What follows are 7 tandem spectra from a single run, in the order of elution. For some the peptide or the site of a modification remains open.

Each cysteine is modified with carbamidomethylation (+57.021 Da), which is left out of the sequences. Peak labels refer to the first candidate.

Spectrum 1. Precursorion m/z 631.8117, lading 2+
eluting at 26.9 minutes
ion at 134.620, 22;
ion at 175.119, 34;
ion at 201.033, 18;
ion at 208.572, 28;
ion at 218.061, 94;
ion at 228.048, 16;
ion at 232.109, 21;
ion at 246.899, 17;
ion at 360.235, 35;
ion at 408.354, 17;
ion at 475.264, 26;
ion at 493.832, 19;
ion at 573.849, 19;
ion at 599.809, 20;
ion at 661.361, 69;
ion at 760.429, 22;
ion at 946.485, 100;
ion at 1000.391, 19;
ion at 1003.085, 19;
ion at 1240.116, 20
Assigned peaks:
y9+	946.485
b2+	218.061
y6+	661.361
y3+	360.235
y1+	175.119
y4+	475.264
y7+	760.429
Candidates:
#1 GCVGEVSVN(deam)GKR (99%)

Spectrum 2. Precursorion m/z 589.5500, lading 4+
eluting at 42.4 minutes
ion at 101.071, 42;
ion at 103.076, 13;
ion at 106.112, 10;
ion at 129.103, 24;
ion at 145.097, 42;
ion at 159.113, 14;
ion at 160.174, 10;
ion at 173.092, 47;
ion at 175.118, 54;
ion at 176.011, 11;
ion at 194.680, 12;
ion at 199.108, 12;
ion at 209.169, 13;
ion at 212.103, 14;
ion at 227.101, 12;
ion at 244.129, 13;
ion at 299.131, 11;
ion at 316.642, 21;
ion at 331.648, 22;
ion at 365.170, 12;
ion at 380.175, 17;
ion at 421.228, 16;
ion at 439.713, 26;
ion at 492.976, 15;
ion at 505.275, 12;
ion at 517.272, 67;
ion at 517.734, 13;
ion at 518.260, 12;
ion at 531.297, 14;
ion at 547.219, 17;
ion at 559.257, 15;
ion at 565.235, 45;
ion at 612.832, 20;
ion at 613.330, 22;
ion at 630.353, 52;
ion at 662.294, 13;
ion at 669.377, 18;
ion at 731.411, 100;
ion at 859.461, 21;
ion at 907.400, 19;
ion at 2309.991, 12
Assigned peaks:
y1+	175.118
b2+	173.092
a2+	145.097
y10++ 13C	613.330
y10++	612.832
y11++	669.377
y9++	531.297
b3+	244.129
Candidates:
#1 TAACPNSSEVLYTSAKEELKR via the M+1 peak (85%)
#2 something unlisted (15%)

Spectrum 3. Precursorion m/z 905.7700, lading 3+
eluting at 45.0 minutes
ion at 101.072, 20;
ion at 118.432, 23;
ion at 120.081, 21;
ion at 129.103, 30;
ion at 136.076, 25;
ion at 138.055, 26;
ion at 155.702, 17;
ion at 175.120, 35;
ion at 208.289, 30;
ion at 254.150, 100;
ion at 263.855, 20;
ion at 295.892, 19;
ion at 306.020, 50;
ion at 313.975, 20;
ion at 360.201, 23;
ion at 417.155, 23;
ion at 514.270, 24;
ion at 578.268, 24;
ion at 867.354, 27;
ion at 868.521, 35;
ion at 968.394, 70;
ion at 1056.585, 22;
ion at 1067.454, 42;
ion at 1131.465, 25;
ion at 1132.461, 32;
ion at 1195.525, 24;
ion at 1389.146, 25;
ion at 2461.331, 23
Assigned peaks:
b3-H2O+	254.150
y8+	968.394
y9-CH4SO+	1067.454
y1+	175.120
b8+	868.521
y9+ 13C	1132.461
y7+	867.354
y9+	1131.465
imm. Y	136.076
y11-CH4SO+	1195.525
y5+	578.268
y3+	360.201
imm. Q	101.072
Candidates:
#1 GTLIIRDVKESDQGAYTCEAM(ox)NAR via the M+1 peak (90%)

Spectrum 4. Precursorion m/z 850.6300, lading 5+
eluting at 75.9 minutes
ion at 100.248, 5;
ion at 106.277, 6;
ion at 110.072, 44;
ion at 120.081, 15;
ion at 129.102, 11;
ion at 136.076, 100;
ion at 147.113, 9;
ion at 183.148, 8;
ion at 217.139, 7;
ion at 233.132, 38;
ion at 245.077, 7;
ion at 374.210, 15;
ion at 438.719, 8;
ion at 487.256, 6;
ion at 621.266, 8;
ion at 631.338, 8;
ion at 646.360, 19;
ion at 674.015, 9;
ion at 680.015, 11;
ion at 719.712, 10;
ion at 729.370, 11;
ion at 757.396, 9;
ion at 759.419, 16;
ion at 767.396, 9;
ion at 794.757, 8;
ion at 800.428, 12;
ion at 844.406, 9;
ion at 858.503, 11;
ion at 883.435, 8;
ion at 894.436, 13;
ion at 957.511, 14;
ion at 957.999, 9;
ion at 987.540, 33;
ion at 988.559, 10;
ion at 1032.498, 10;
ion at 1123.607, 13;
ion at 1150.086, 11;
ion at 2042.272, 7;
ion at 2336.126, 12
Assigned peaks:
imm. Y	136.076
imm. H	110.072
a2+	233.132
y8+	987.540
y5+	646.360
b3+	374.210
imm. F	120.081
b14++	800.428
y7+	858.503
y1-H2O+	129.102
b18+++	680.015
y1+	147.113
y21+++	883.435
int DE	245.077
Candidates:
#1 M(ox)ILVHQLSHPWGIAVHDSFLYYTDEQYEVIERVDK via the M+2 peak (45%)
#2 M(ox)ILVHQLSHPWGIAVHDSFLYYTDEQ(deam)YEVIERVDK via the M+1 peak (15%)
#3 something unlisted (40%)

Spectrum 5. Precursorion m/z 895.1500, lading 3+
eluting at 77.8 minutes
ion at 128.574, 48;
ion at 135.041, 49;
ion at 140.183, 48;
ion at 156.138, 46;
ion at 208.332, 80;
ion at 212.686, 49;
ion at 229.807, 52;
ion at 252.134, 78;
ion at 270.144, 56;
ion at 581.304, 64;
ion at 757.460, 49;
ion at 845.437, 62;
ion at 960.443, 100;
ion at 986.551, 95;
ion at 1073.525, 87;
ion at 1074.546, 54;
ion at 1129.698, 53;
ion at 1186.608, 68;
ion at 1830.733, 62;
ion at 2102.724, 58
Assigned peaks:
y8+	960.443
b9+	986.551
y9+	1073.525
int PAT-H2O	252.134
y10+	1186.608
y5+	581.304
int PAT	270.144
Candidates:
#1 SSEITKNLLPATLQLIDTYASFTR via the M+1 peak (55%)
#2 something unlisted (45%)

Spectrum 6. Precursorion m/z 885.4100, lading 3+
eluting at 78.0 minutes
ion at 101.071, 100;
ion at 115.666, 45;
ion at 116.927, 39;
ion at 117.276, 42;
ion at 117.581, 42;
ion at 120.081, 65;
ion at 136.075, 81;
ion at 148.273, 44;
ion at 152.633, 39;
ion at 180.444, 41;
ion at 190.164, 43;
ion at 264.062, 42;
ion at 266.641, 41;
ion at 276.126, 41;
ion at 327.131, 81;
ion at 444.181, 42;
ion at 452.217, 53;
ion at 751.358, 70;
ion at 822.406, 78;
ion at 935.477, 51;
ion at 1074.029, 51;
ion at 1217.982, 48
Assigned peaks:
imm. Q	101.071
b3-H2O+	327.131
imm. Y	136.075
y8+	822.406
y7+	751.358
imm. F	120.081
y4+	452.217
y9+	935.477
y18++	1074.029
Candidates:
#1 ESQYCVLRDFQ(deam)EYLAAVESSMK (40%)
#2 ESQYCVLRDFQEYLAAVESSMK via the M+1 peak (20%)
#3 something unlisted (40%)

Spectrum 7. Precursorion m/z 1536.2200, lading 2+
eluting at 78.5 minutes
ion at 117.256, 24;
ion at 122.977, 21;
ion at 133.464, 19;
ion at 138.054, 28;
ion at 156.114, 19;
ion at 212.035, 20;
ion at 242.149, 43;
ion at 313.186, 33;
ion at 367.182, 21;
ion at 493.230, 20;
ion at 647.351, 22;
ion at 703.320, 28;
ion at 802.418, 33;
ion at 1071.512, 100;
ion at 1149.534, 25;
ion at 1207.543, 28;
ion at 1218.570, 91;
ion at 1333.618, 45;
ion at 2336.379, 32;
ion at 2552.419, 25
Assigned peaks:
y12-H2O+	1218.570
y13+	1333.618
b2+	242.149
b3+	313.186
b6+	703.320
y11+	1149.534
Candidates:
#1 LQAVMCIISTIMESCPSTSSFYSSATAK via the M+1 peak (60%)
#2 something unlisted (40%)

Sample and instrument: The sample comes from Homo sapiens. Digested with trypsin. Acquired on Q Exactive HF.